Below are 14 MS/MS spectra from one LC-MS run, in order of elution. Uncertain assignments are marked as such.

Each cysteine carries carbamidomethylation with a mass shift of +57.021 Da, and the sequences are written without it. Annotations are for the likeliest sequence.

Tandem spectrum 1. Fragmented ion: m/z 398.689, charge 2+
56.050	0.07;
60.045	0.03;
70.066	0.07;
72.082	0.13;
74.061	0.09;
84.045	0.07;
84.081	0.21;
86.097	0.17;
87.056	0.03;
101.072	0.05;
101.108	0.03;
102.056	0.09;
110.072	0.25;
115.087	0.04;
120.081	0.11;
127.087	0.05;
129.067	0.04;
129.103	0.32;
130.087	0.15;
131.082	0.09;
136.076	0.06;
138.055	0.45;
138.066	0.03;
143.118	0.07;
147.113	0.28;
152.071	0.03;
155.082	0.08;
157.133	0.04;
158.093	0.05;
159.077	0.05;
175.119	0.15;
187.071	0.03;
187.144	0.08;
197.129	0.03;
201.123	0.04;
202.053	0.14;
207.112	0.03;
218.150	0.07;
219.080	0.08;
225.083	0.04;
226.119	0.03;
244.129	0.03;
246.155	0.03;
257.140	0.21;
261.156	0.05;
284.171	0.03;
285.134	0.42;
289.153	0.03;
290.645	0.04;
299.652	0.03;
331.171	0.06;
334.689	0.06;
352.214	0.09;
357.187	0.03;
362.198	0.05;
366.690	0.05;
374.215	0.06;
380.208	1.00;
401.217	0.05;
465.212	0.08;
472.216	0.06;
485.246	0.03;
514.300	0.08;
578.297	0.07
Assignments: {"84.081": "K-NH3 immonium", "86.097": "L/I immonium", "87.056": "N immonium", "101.108": "K immonium", "129.103": "y1-H2O", "130.087": "y1-NH3", "147.113": "y1", "155.082": "b2-CH4SO", "219.080": "b2", "244.129": "y2-NH3", "261.156": "y2", "366.690": "precursor-CH4SO²⁺", "401.217": "y4-CH4SO", "465.212": "y4", "514.300": "y5-CH4SO", "578.297": "y5"}
Possible peptides:
* AM(ox)LGM(ox)NK (favoured, 70%)
* something unlisted (outside chance, 30%)
Measured neutral mass: 795.363 Da

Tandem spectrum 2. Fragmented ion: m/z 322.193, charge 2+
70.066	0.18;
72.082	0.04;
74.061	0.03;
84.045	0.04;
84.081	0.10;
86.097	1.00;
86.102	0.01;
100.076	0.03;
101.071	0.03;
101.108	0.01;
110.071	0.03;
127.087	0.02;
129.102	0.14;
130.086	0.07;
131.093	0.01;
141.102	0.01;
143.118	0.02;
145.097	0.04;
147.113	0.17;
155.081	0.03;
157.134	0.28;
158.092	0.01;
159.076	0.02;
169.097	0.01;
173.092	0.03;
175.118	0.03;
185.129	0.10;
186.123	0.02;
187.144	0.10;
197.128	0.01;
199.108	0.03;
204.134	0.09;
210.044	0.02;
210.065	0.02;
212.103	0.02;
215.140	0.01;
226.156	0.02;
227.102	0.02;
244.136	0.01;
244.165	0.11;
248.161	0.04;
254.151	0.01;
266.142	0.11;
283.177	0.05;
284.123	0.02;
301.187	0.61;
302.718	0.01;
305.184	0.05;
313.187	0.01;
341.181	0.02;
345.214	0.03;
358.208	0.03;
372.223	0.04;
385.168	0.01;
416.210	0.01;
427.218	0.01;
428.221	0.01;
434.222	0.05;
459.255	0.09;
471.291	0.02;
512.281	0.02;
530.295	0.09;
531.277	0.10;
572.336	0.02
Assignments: {"70.066": "P immonium", "84.081": "K-NH3 immonium", "86.097": "L/I immonium", "101.108": "K immonium", "127.087": "internal PG-CO", "129.102": "y1-H2O", "130.086": "y1-NH3", "141.102": "internal AP-CO", "147.113": "y1", "155.081": "internal PG", "157.134": "a2", "159.076": "internal AS", "169.097": "internal AP", "185.129": "b2", "186.123": "y2-H2O", "204.134": "y2", "244.165": "a3", "254.151": "b3-H2O", "283.177": "y3-H2O", "301.187": "y3", "313.187": "precursor-H2O²⁺", "372.223": "y4", "459.255": "y5", "512.281": "y6-H2O", "530.295": "y6"}
Possible peptides:
* LASAPGK (probable, 95%)
Modifications: none
Measured neutral mass: 642.371 Da

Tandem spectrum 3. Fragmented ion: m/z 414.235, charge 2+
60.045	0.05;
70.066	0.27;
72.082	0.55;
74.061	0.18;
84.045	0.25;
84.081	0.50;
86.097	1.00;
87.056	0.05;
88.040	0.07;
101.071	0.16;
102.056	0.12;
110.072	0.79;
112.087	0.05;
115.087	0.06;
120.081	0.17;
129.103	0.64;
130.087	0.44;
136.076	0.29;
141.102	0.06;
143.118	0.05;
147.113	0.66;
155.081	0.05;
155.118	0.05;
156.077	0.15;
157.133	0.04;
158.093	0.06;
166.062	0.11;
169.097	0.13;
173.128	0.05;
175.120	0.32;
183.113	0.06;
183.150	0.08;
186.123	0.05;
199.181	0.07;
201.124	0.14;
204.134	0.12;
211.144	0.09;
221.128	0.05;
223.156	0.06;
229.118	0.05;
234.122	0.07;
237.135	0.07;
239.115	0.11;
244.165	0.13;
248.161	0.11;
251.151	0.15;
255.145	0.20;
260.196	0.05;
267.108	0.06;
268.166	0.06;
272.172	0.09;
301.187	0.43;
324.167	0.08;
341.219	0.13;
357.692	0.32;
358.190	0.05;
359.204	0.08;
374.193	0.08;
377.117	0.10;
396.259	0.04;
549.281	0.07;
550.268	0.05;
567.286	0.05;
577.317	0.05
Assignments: {"60.045": "S immonium", "74.061": "T immonium", "84.045": "E-H2O immonium", "84.081": "K-NH3 immonium", "86.097": "L/I immonium", "102.056": "E immonium", "110.072": "H immonium", "129.103": "y1-H2O", "130.087": "y1-NH3", "147.113": "y1", "223.156": "a2", "248.161": "y2", "251.151": "b2", "357.692": "y6²⁺", "577.317": "y5"}
Possible peptides:
* LHESITK (uncertain, 50%)
* something unlisted (uncertain, 50%)
Measured neutral mass: 826.455 Da

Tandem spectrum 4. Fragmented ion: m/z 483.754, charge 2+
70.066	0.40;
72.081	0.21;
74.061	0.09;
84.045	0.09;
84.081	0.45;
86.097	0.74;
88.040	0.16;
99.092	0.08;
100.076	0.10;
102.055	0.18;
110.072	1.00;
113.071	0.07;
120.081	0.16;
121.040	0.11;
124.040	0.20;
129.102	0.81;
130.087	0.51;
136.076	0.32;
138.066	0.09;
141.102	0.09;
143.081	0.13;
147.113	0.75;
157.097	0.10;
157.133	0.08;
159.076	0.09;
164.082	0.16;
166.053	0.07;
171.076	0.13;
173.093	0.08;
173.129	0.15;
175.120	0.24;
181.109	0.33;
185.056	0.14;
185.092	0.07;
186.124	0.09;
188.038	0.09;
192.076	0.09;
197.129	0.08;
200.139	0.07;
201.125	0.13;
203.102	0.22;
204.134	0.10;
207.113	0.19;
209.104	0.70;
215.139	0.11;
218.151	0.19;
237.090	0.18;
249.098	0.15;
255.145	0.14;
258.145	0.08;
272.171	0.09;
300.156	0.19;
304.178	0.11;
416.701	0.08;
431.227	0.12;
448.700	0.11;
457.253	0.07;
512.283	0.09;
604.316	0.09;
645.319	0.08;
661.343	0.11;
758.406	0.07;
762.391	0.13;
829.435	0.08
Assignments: no assignments
Possible peptides: no confident match
Measured neutral mass: 965.493 Da

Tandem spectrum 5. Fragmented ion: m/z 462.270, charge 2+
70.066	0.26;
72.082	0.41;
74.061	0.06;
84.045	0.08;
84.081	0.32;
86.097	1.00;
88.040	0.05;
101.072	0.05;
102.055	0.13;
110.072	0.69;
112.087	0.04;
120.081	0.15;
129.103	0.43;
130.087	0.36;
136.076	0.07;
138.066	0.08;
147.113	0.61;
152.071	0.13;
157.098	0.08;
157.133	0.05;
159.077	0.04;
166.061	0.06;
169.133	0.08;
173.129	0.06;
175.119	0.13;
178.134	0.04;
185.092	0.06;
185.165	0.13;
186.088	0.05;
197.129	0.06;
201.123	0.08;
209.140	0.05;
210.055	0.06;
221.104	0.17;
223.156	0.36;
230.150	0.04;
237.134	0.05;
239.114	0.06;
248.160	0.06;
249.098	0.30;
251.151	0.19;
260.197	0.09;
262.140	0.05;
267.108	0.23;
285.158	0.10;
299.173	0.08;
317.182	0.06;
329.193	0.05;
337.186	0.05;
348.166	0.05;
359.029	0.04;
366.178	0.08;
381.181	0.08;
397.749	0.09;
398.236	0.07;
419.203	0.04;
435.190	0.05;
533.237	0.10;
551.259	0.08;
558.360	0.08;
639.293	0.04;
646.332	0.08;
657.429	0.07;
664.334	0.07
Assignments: {"72.082": "V immonium", "84.045": "E-H2O immonium", "84.081": "K-NH3 immonium", "86.097": "L/I immonium", "102.055": "a1", "110.072": "H immonium", "129.103": "y1-H2O", "130.087": "y1-NH3", "147.113": "y1", "186.088": "internal AN", "209.140": "internal HV-CO", "237.134": "internal HV", "239.114": "a2", "249.098": "b2-H2O", "260.197": "y2", "267.108": "b2", "285.158": "internal VAN", "299.173": "internal ANL", "348.166": "b3-H2O", "366.178": "b3", "397.749": "y7²⁺", "419.203": "b4-H2O", "551.259": "b5", "558.360": "y5", "646.332": "b6-H2O", "657.429": "y6", "664.334": "b6"}
Possible peptides:
* EHVANLIK (probable, 85%)
* something unlisted (outside chance, 15%)
Modifications: none
Organism: Caenorhabditis elegans
Measured neutral mass: 922.525 Da

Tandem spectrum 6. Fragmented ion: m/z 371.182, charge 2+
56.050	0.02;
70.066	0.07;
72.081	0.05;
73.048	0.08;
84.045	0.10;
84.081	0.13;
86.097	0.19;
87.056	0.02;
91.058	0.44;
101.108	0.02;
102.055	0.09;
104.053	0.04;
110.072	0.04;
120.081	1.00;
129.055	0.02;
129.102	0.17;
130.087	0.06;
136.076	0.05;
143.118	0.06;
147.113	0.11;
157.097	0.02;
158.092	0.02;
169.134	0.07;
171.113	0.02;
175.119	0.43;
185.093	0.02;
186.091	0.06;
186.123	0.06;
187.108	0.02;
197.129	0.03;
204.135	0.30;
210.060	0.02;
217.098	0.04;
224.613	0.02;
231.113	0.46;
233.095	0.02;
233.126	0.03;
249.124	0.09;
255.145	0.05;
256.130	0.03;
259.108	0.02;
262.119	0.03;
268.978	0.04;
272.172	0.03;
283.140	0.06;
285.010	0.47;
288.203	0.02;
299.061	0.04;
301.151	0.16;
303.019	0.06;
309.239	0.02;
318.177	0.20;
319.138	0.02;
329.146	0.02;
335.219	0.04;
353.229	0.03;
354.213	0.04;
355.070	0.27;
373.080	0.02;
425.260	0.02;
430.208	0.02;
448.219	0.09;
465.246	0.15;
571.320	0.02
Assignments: no assignments
Possible peptides: unassigned
Measured neutral mass: 740.349 Da

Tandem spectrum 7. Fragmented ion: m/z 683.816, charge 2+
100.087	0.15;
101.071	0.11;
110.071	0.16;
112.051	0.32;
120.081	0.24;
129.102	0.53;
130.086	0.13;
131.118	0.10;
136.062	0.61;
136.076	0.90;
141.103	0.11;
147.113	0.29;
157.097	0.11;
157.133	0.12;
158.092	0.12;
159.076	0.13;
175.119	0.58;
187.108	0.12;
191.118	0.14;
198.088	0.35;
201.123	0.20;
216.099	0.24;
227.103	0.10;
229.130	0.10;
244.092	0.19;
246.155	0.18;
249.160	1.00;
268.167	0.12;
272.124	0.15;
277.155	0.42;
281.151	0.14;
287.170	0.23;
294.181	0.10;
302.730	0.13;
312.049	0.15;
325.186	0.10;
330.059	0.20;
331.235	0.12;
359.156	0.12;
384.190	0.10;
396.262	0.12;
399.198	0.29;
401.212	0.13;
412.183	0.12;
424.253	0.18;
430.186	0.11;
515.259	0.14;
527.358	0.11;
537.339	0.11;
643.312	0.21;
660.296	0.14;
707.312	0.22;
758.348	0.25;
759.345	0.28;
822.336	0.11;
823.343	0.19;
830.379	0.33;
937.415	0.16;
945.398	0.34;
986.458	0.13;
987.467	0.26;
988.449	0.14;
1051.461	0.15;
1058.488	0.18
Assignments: no assignments
Possible peptides: none found
Measured neutral mass: 1365.617 Da

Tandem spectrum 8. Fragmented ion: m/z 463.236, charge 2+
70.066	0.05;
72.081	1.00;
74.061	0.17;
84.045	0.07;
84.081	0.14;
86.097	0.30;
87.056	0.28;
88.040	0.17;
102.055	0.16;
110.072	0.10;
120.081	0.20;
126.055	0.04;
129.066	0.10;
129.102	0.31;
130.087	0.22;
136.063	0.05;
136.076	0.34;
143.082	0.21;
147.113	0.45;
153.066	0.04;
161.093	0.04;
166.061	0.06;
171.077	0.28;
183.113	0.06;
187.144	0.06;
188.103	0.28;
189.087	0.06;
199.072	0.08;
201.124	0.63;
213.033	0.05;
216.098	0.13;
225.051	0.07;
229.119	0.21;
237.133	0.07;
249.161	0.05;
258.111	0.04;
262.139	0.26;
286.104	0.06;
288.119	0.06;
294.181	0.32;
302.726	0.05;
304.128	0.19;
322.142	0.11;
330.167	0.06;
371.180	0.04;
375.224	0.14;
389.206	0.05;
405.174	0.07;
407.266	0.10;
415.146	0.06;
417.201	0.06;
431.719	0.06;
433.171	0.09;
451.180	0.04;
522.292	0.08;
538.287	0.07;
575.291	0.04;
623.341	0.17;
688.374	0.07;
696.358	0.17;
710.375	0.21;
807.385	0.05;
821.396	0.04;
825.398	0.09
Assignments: {"74.061": "T immonium", "84.081": "K-NH3 immonium", "86.097": "L/I immonium", "87.056": "a1", "88.040": "D immonium", "120.081": "F immonium", "129.102": "y1-H2O", "130.087": "y1-NH3", "147.113": "y1", "188.103": "a2", "199.072": "b2-NH3", "216.098": "b2", "286.104": "b3-NH3", "294.181": "y2", "330.167": "internal TDL", "407.266": "y3", "417.201": "internal STDL", "522.292": "y4", "623.341": "y5", "710.375": "y6"}
Possible peptides:
* NTSTDLFK (probable, 90%)
* NTSTEVFK (outside chance, 5%)
More than one sequence is compatible with the scan.
Modifications: none
Organism: Caenorhabditis elegans
Measured neutral mass: 924.457 Da

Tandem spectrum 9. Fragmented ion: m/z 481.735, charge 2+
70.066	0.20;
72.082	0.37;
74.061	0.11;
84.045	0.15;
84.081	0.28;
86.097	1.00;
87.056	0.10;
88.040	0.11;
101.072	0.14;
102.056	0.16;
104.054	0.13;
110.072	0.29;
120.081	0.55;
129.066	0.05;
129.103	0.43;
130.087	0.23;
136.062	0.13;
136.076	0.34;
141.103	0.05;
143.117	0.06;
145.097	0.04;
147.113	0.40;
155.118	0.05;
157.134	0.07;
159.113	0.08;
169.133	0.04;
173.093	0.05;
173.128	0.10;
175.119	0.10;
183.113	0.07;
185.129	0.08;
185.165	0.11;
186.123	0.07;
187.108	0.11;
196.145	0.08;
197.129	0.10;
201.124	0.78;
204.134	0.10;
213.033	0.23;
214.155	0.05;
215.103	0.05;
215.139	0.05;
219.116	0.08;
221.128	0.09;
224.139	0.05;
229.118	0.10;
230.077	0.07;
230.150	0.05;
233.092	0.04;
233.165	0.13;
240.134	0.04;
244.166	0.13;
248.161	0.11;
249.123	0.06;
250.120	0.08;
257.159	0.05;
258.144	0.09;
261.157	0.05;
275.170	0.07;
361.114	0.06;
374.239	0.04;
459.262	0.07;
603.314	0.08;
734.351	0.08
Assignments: {"72.082": "V immonium", "84.045": "Q-NH3 immonium", "84.081": "K-NH3 immonium", "86.097": "L/I immonium", "87.056": "N immonium", "88.040": "a1", "101.072": "Q immonium", "104.054": "M immonium", "129.103": "y1-H2O", "130.087": "y1-NH3", "147.113": "y1", "201.124": "a2", "229.118": "b2", "257.159": "y2-H2O", "258.144": "y2-NH3", "275.170": "y2", "374.239": "y3", "603.314": "y5", "734.351": "y6"}
Possible peptides:
* DLMDNVQK (favoured, 80%)
* something unlisted (outside chance, 20%)
Measured neutral mass: 961.455 Da

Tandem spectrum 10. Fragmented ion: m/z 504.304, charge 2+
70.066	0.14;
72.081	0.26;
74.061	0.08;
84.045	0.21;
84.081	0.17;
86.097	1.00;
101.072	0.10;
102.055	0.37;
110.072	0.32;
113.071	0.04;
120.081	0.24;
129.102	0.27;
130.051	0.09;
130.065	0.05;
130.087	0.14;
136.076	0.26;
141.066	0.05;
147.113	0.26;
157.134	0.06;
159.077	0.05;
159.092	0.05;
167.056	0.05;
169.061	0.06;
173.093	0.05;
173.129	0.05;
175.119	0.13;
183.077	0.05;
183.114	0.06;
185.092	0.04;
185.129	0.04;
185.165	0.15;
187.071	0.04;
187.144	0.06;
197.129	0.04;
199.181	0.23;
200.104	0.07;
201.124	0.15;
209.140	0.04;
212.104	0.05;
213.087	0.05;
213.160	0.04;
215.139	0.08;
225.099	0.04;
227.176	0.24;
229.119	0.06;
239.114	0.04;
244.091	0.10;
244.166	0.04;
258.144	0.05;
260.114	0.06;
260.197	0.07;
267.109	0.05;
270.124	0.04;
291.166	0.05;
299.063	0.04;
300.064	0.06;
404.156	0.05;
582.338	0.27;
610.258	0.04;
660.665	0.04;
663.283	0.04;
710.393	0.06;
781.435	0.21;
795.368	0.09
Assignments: {"70.066": "P immonium", "72.081": "V immonium", "84.045": "Q-NH3 immonium", "86.097": "L/I immonium", "101.072": "Q immonium", "175.119": "y1", "199.181": "a2", "227.176": "b2", "582.338": "y5", "710.393": "y6", "781.435": "y7"}
Possible peptides:
* LLAQPNPVR (favoured, 65%)
* something unlisted (outside chance, 35%)
Measured neutral mass: 1006.593 Da

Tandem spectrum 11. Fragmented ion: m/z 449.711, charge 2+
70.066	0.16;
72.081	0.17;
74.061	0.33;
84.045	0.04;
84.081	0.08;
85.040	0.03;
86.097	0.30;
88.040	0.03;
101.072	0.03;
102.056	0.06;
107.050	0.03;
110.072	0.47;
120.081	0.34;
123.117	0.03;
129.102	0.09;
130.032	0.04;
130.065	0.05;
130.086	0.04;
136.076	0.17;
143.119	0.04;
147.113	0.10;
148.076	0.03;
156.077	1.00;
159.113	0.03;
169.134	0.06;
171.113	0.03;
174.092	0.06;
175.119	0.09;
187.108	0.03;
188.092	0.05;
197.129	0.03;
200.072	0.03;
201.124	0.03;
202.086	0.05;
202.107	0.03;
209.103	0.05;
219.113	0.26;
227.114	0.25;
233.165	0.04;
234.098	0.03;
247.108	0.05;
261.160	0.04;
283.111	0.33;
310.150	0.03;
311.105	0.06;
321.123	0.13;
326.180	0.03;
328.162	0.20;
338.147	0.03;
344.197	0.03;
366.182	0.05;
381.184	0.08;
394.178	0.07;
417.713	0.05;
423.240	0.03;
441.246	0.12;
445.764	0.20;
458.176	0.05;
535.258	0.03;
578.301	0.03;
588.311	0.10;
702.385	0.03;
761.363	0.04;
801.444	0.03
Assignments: no assignments
Possible peptides: no peptide assigned
Measured neutral mass: 897.407 Da

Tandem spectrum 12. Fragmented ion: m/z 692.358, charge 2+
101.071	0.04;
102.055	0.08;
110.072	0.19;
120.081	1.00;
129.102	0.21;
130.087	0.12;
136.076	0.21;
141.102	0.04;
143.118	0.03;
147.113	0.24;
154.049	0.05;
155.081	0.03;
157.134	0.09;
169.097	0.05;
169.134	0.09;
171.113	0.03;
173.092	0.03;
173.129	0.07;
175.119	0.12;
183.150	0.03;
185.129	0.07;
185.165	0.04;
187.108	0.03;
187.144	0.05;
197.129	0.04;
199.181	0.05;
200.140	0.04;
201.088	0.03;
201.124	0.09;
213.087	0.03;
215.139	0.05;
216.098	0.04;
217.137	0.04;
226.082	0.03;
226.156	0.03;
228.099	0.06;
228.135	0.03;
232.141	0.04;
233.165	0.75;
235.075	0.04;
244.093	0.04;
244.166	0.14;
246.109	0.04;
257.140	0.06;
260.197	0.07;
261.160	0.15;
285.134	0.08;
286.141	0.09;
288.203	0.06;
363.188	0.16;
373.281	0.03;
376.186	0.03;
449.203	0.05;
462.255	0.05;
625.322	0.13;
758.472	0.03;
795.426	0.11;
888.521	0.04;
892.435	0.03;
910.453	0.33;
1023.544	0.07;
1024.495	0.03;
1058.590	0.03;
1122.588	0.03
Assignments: no assignments
Possible peptides: no peptide assigned
Measured neutral mass: 1382.701 Da

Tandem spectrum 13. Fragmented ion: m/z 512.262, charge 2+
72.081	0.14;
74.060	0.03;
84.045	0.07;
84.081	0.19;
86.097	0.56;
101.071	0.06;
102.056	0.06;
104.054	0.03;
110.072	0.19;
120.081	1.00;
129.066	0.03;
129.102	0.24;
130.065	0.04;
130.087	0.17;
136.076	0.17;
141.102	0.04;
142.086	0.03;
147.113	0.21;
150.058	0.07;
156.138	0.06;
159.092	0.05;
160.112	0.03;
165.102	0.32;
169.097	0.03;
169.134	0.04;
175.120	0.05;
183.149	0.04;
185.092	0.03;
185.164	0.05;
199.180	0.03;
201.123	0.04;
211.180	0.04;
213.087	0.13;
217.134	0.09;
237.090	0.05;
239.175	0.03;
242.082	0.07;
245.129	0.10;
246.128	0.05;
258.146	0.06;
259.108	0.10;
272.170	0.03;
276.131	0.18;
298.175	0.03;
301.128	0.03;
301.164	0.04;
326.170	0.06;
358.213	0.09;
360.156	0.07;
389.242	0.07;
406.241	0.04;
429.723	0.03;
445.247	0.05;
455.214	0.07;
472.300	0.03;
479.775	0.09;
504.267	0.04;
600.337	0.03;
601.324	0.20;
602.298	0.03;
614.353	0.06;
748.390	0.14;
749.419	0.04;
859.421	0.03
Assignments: {"84.045": "E-H2O immonium", "84.081": "K-NH3 immonium", "86.097": "L/I immonium", "101.071": "Q immonium", "102.056": "E immonium", "120.081": "F immonium", "129.102": "y1-H2O", "130.087": "y1-NH3", "147.113": "y1", "185.092": "internal PD-CO", "213.087": "internal PD", "217.134": "internal FP-CO", "245.129": "internal FP", "258.146": "y2-H2O", "259.108": "b2-NH3", "276.131": "b2", "301.164": "y5²⁺", "326.170": "internal PDI", "360.156": "internal FPD", "389.242": "y3", "429.723": "y7-H2O²⁺", "455.214": "internal PDIE", "504.267": "y4", "601.324": "y5", "748.390": "y6", "859.421": "y7-NH3"}
Possible peptides:
* FQFPDIEK (probable, 85%)
* something unlisted (outside chance, 15%)
Modifications: none
Organism: Caenorhabditis elegans
Measured neutral mass: 1022.509 Da

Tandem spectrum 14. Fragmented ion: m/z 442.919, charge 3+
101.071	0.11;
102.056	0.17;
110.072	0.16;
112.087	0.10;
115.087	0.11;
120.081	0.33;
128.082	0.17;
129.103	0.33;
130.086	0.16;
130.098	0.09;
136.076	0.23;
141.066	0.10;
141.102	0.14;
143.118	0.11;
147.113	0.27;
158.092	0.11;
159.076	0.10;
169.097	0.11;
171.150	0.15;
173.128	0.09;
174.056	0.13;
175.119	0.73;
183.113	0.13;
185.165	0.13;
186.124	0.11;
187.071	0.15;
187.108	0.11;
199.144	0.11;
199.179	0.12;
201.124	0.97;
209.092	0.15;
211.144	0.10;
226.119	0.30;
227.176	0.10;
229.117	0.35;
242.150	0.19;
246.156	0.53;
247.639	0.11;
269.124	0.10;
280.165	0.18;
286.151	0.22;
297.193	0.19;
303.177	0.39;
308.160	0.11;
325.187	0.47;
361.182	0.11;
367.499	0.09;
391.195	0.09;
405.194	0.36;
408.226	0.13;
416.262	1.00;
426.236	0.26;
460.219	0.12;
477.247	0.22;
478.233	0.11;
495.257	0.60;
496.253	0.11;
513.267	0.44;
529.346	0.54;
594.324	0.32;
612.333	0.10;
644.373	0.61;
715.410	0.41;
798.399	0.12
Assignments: {"101.071": "Q immonium", "102.056": "E immonium", "112.087": "R-NH3 immonium", "115.087": "a2", "158.092": "y1-NH3", "175.119": "y1", "242.150": "b3", "286.151": "y2-NH3", "303.177": "y2", "416.262": "y3", "529.346": "y4", "644.373": "y5", "798.399": "b8"}
Possible peptides:
* AAVEAQLDIIQR (probable, 95%)
Modifications: none
Organism: Homo sapiens
Measured neutral mass: 1325.735 Da

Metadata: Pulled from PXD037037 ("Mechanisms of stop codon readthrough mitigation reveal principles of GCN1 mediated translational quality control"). The study's record names Caenorhabditis elegans and Homo sapiens. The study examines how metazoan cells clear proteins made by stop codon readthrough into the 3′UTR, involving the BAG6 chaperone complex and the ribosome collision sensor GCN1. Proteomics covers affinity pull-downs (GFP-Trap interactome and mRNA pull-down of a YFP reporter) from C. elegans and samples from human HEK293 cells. Enzyme: trypsin. Spectra from Q Exactive HF, fragmentation method HCD.